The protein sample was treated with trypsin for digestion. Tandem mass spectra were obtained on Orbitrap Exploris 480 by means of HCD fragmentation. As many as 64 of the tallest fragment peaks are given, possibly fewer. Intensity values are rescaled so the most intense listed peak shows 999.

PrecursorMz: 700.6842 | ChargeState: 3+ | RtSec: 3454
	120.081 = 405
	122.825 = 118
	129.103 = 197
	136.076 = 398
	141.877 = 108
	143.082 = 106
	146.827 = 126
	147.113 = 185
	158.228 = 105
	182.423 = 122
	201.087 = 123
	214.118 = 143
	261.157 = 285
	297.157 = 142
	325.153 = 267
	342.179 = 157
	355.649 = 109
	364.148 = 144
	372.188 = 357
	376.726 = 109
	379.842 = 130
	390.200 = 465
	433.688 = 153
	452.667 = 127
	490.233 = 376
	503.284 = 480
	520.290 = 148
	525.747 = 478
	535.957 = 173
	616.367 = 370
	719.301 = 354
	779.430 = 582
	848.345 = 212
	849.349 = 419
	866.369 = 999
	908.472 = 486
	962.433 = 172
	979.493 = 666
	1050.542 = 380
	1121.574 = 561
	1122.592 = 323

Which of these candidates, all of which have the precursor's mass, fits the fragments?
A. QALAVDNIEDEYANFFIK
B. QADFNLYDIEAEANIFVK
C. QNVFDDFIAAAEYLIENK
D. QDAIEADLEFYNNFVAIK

Best fit: C
Matching b and y ions: 1 for A, 1 for B, 13 for C and 1 for D.

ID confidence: confident
What each peak is: 120.081 (imm(F)); 129.103 (y(1)-H2O); 136.076 (imm(Y)); 143.082 (internal-AA); 147.113 (y(1)); 201.087 (internal-AE); 214.118 (internal-NV); 261.157 (y(2)); 325.153 (b(3)-NH3); 342.179 (b(3)); 364.148 (internal-AEY); 372.188 (y(3)-H2O); 390.200 (y(3)); 503.284 (y(4)); 616.367 (y(5)); 719.301 (b(6)); 779.430 (y(6)); 848.345 (b(7)-H2O); 849.349 (b(7)-NH3); 866.369 (b(7)); 908.472 (y(7)); 962.433 (b(8)-NH3); 979.493 (y(8)); 1050.542 (y(9)); 1121.574 (y(10))